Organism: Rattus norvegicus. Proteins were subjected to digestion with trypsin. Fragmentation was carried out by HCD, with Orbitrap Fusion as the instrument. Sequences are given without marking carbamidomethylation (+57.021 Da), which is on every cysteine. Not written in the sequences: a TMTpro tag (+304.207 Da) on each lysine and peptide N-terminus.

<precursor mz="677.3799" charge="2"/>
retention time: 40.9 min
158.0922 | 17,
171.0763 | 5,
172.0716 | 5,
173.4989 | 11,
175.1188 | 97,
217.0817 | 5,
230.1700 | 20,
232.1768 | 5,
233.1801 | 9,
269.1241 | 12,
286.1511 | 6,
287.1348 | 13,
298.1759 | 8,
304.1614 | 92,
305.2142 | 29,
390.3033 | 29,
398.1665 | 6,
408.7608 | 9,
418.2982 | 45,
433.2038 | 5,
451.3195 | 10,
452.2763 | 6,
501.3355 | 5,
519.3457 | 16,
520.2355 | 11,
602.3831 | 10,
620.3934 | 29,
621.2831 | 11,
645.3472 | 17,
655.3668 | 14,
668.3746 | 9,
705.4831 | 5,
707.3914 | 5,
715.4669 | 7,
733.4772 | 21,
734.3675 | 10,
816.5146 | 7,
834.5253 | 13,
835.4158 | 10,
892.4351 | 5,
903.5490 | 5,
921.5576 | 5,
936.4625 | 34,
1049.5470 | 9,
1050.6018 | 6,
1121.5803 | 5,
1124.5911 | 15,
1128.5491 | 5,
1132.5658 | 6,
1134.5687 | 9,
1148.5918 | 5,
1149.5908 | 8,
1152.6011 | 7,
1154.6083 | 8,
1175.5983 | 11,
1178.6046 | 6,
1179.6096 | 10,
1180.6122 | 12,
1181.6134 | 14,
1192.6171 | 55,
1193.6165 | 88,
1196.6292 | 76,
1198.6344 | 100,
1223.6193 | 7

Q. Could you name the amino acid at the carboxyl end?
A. Arginine, written R.

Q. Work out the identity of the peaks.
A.
* 175.12 = y1 +R
* 304.16 = y2 +E
* 433.20 = y3 +E
* 520.24 = y4 +S
* 621.28 = y5 +T
* 734.37 = y6 +L
* 835.42 = y7 +T
* 936.46 = y8 +T
* 418.30 = b1 +I
* 519.35 = b2 +T
* 620.39 = b3 +T
* 733.48 = b4 +L
* 834.53 = b5 +T
* 921.56 = b6 +S
* 1050.60 = b7 +E
* 158.09 = y1-NH3
* 286.15 = y2-H2O
* 287.13 = y2-NH3
* 501.34 = b2-H2O
* 602.38 = b3-H2O
* 715.47 = b4-H2O
* 816.51 = b5-H2O
* 903.55 = b6-H2O
* 390.30 = a1
* 705.48 = a4
* 668.37 = p-H2O 2+
* 217.08 = SE internal
* 305.21 = tag ion

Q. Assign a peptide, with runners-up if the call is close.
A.
1. ITTLTSEER, confident, 99%

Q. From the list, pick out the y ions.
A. y1, y2, y3, y4, y5, y6, y7 and y8.

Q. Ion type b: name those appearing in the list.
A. b1, b2, b3, b4, b5, b6 and b7.